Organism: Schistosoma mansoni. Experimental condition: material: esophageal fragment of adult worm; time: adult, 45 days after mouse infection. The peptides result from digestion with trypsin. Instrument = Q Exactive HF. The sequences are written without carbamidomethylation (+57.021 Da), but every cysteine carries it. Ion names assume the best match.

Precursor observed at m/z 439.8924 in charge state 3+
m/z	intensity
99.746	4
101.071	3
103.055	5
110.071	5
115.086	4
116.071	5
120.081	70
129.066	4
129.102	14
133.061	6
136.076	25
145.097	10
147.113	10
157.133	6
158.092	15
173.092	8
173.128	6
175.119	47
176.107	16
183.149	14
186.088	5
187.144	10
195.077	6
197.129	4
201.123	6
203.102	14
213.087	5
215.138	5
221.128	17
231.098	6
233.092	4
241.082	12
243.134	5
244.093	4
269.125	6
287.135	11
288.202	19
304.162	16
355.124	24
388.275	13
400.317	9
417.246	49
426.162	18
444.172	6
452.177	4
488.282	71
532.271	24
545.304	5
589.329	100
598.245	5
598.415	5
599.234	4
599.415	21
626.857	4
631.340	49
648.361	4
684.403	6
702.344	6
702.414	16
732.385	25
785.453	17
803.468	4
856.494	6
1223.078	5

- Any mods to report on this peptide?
  No modifications to list.

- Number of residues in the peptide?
  12 amino acid residues.

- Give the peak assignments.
  145.10: AT-28 internal; 158.09: y1-17; 173.09: AT internal; 175.12: y1; 186.09: NA internal; 187.14: TL-28 internal; 197.13: TL-18 internal; 215.14: TL internal; 231.10: a2; 241.08: b2-18; 243.13: LE internal; 244.09: EN internal; 287.14: y2-17; 304.16: y2; 355.12: b3-18; 417.25: y3; 426.16: b4-18; 444.17: b4; 488.28: y4; 589.33: y5; 598.25: b6-18; 599.23: b6-17; 684.40: y6-18; 702.41: y6; 785.45: y7-18; 803.47: y7; 856.49: y8-18

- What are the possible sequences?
  EENAATLTALER
Assignment confidence: near certain

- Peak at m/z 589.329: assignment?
  For m/z 589.329, the assignment is y5: the last 5 residues (TALER), charge 1+.

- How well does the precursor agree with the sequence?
  Expected m/z 439.8930; deviation -1.4 ppm.